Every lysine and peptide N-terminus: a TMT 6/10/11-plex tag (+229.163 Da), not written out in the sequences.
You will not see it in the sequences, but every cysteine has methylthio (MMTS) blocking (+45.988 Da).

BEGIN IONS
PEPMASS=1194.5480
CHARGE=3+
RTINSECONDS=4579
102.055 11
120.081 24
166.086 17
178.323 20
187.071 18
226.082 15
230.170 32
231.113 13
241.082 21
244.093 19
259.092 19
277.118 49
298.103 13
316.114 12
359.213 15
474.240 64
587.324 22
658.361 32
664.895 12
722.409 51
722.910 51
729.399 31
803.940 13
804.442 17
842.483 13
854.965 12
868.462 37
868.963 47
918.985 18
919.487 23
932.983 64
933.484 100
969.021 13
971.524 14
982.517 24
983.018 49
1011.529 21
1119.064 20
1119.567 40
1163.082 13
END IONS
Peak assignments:
mz,ion
166.086,y1
359.213,b1
474.240,b2
587.324,b3
658.361,b4
729.399,b5
842.483,b6
971.524,b7
664.895,b8^2+
722.409,b9^2+
803.940,b10^2+
868.462,b11^2+
932.983,b12^2+
982.517,b13^2+
1119.064,b16^2+
277.118,y2-H2O
187.071,internal EG
226.082,internal EN-H2O
241.082,internal EE-H2O
244.093,internal EN
259.092,internal EE
298.103,internal EGE-H2O
316.114,internal EGE
102.055,imm(E)
120.081,imm(F)
230.170,whole tag
722.910,b9^2+ iso1
804.442,b10^2+ iso1
868.963,b11^2+ iso1
933.484,b12^2+ iso1
983.018,b13^2+ iso1
1119.567,b16^2+ iso1
Peptide matches:
* EDLAALEKDYEEVGTDSFEEENEGEEF, probability 0.99
Mods: only the fixed ones
Calculated mass: 3580.6146 Da
Intensity explained: 88%
Bond coverage: 15 of 26
Precursor neutral mass: 3580.622 Da

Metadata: The sample was prepared from Mus musculus. Proteolysis was carried out with trypsin. Spectrometer: Orbitrap Fusion Lumos.